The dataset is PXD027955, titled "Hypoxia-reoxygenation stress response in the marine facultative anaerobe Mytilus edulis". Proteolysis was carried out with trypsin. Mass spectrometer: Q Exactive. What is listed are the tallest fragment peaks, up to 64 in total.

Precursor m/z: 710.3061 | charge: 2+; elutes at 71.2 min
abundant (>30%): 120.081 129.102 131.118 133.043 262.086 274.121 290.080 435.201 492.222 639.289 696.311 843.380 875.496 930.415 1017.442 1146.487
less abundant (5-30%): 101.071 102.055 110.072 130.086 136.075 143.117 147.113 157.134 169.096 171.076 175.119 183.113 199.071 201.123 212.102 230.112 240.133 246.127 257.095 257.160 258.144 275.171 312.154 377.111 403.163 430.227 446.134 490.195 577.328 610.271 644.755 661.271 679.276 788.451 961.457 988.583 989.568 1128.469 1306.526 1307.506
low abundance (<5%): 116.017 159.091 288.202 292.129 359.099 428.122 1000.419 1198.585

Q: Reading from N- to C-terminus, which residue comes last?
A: Residue: lysine (K).

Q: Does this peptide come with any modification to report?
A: Yes. To be listed: carbamidomethylation on C2 and carbamidomethylation on C10.

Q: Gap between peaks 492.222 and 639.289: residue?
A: The gap comes to 147.067. The residue that fits is phenylalanine (F), residue mass 147.068.

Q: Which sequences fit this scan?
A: IC(+57.02)ESSFGFGC(+57.02)QK (0.99)

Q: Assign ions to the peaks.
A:
Q immonium 101.071
E immonium 102.055
F immonium 120.081
y1-H2O 129.102
y1-NH3 130.086
C(cam) immonium 133.043
y1 147.113
a2 246.127
y2-H2O 257.160
y2-NH3 258.144
int C(+57.02)E-CO 262.086
b2 274.121
y2 275.171
int C(+57.02)E 290.080
int SFG 292.129
int C(+57.02)ES-H2O 359.099
int C(+57.02)ES 377.111
b3 403.163
y3 435.201
b4 490.195
y4 492.222
y5 639.289
y11-H2O^2 644.755
y6 696.311
y7 843.380
y8 930.415
y9-NH3 1000.419
y9 1017.442
y10-H2O 1128.469
y10 1146.487
y11 1306.526